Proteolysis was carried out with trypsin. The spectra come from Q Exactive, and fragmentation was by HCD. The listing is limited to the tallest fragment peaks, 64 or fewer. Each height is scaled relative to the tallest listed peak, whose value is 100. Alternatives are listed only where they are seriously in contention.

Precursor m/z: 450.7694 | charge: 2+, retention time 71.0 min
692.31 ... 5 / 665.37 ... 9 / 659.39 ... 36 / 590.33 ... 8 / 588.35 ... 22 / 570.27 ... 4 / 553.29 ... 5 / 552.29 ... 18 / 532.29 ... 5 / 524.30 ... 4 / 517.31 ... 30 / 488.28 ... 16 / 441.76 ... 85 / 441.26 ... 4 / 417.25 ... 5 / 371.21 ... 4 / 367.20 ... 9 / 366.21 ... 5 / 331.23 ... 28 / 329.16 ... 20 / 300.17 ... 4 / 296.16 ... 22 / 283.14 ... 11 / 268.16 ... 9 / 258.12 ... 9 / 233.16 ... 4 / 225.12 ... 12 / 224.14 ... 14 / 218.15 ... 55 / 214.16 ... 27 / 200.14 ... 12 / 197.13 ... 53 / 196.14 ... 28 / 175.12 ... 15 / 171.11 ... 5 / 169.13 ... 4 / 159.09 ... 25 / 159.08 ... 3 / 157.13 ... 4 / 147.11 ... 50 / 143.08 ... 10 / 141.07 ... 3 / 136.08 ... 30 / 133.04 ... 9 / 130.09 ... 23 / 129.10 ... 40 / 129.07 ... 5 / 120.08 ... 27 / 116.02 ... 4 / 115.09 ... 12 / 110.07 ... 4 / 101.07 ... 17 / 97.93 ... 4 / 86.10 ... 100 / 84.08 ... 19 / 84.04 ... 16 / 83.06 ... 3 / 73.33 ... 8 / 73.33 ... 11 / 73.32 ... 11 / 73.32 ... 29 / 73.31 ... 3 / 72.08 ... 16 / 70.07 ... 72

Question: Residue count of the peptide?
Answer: Number of residues: 8.

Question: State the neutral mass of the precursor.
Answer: 899.524 Da, found by subtracting 1.00728 from the m/z and multiplying the difference by 2.

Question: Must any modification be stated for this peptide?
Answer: No, there is none to report.

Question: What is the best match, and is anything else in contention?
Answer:
#1 QLAAWIAK, confident

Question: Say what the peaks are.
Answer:
Imm-Q-NH3	84.04
Imm-K-NH3	84.08
Imm-L/I	86.10
a1	101.07
internal-AA-CO	115.09
y1-H2O	129.10
y1-NH3	130.09
internal-AA	143.08
y1	147.11
Imm-W	159.09
y2-H2O	200.14
a2	214.16
y2	218.15
b2-H2O	224.14
b2-NH3	225.12
internal-AW	258.12
b3-NH3	296.16
internal-WI	300.17
internal-AAW	329.16
y3	331.23
b4-H2O	366.21
b4-NH3	367.20
internal-AWI	371.21
p-H2O^2+	441.76
y4	517.31
b5-H2O	552.29
y5	588.35
y6	659.39
b6-H2O	665.37

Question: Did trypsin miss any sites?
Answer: It has none.

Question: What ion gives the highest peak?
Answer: What appears at m/z 86.10 is Imm-L/I, namely the immonium ion of leucine or isoleucine.